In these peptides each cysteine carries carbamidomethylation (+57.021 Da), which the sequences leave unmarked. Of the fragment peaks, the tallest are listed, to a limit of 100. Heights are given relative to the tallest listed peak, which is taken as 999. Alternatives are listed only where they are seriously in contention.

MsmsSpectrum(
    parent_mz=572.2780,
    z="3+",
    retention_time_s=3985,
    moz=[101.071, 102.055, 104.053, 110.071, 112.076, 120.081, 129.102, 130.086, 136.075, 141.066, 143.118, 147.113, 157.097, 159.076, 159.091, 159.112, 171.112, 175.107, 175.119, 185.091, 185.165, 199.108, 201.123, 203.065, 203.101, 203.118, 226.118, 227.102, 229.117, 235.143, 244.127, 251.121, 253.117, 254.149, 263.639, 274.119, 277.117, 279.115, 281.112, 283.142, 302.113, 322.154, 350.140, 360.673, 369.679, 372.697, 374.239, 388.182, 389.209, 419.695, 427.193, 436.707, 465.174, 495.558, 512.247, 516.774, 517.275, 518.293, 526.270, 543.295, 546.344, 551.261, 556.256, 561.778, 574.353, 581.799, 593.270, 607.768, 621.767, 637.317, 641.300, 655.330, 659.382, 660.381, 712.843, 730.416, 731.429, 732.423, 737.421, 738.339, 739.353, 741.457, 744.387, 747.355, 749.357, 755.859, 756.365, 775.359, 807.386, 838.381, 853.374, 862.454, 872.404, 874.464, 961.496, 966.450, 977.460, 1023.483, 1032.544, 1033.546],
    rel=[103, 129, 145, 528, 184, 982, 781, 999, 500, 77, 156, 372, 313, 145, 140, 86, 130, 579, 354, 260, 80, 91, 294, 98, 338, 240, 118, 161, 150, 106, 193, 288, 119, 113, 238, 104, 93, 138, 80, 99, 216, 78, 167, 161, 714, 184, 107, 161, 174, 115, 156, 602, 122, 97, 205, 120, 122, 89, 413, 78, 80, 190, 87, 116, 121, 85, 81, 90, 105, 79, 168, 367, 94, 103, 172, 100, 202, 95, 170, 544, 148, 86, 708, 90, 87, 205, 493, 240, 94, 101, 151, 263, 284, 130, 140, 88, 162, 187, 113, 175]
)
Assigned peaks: 175.12 is y1 +R, 389.21 is y3 +VD, 526.27 is y4 +H, 263.64 is y4 2+, 641.30 is y5 +D, 738.34 is y6 +P, 369.68 is y6 2+, 853.37 is y7 +D, 427.19 is y7 2+, 966.45 is y8 +L, 1023.48 is y9 +G, 512.25 is y9 2+, 561.78 is y10 2+ +V, 244.13 is b2 +KD, 593.27 is b4 +WY, 749.36 is b6 +VG, 862.45 is b7 +L, 977.46 is b8 +D, 360.67 is y6-H2O 2+, 226.12 is b2-H2O, 227.10 is b2-NH3, 465.17 is int. DWY, 110.07 is immonium H, 136.08 is immonium Y, 159.09 is immonium W
Peptide: KDWYVGLDPDHVDR [0.99]
Modifications: none
Calculated mass: 1713.8111 Da
Explained intensity: 28%
Backbone bonds with an ion: 10 of 13
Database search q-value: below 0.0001
Measured neutral mass: 1713.812 Da
Order not fixed by the main ion series: K1-D2, W3-Y4, V12-D13

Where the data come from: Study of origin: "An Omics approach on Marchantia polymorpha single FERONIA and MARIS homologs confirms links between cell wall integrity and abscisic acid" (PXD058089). The sample was prepared from Marchantia polymorpha. Sample details: run type: fraction series; material: thallus with rhizoids; pooled conditions: Tak-1, Tak-2, Mpfer-1, Mpmri-1; extract: strong cation exchange fractionation; fraction: SCX fraction 8. enzyme=trypsin. Acquisition: HCD on Q Exactive Plus.